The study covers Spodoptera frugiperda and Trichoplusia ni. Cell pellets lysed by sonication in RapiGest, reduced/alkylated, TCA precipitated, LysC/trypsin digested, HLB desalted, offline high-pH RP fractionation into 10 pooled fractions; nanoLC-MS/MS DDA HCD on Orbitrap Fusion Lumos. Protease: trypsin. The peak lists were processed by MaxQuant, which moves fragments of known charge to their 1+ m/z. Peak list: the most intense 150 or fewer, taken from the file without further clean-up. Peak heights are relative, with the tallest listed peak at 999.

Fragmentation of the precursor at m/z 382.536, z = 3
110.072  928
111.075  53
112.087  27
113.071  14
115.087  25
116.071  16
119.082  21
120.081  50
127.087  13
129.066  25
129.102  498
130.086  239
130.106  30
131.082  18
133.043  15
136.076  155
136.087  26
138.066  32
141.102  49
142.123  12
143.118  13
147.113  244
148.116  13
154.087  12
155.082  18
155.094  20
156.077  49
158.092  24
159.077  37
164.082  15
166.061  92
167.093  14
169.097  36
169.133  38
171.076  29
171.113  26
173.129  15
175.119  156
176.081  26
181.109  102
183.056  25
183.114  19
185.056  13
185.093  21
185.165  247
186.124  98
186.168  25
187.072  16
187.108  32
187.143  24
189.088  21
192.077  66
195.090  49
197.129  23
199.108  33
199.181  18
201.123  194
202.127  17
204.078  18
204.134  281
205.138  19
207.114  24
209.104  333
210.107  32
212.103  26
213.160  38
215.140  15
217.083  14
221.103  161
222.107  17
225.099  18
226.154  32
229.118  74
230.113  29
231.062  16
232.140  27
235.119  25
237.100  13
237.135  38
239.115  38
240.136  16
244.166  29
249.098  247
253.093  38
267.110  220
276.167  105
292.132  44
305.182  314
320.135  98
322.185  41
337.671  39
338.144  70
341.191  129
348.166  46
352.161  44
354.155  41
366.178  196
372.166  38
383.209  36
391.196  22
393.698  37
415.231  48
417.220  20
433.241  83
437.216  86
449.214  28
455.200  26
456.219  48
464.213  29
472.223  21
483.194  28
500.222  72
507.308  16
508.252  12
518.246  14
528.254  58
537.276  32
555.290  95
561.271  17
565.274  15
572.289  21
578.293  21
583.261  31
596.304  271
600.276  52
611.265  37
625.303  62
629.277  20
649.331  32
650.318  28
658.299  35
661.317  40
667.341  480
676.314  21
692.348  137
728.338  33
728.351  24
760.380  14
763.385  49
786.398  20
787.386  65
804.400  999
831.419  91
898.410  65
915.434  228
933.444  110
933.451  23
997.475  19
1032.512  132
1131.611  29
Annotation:
| m/z | ion |
|---|---|
| 147.113 | y1 +K |
| 204.134 | y2 +G |
| 305.182 | y3 +T |
| 433.241 | y4 +Q |
| 596.304 | y5 +Y |
| 667.341 | y6 +A |
| 804.400 | y7 +H |
| 933.444 | y8 +E |
| 1032.512 | y9 +V |
| 213.160 | b2 +IV |
| 240.136 | b4++ +EH |
| 129.102 | y1-H2O |
| 130.086 | y1-NH3 |
| 186.124 | y2-H2O |
| 187.108 | y2-NH3 |
| 415.231 | y4-H2O |
| 578.293 | y5-H2O |
| 649.331 | y6-H2O |
| 650.318 | y6-NH3 |
| 393.698 | y7-H2O++ |
| 915.434 | y8-H2O |
| 185.165 | a2 |
| 131.082 | internal-TG-CO |
| 159.077 | internal-TG |
| 181.109 | internal-HA-CO |
| 201.123 | internal-VE-CO |
| 209.104 | internal-HA |
| 212.103 | internal-QT-H2O |
| 229.118 | internal-VE |
| 230.113 | internal-QT |
| 239.115 | internal-EH-CO |
| 249.098 | internal-EH-H2O |
| 267.110 | internal-EH |
| 292.132 | internal-YQ |
| 320.135 | internal-EHA-H2O |
| 338.144 | internal-EHA |
| 348.166 | internal-VEH-H2O |
| 366.178 | internal-VEH |
| 372.166 | internal-HAY |
| 437.216 | internal-VEHA |
| 464.213 | internal-AYQT |
| 500.222 | internal-HAYQ |
| 110.072 | imm(H) |
| 136.076 | imm(Y) |
| 111.075 | imm(H) iso1 |
| 130.106 | y1-H2O iso1 |
| 148.116 | y1 iso1 |
| 186.168 | a2 iso1 |
| 202.127 | internal-VE-CO iso1 |
| 205.138 | y2 iso1 |
| 210.107 | internal-HA iso1 |
First choice: IVEHAYQTGK [almost certain]
Formula: C51H80N14O16
Calculated mass: 1144.5877 Da
Intensity explained: 69%
Cleavages seen: 9 of 9
Precursor neutral mass: 1144.586 Da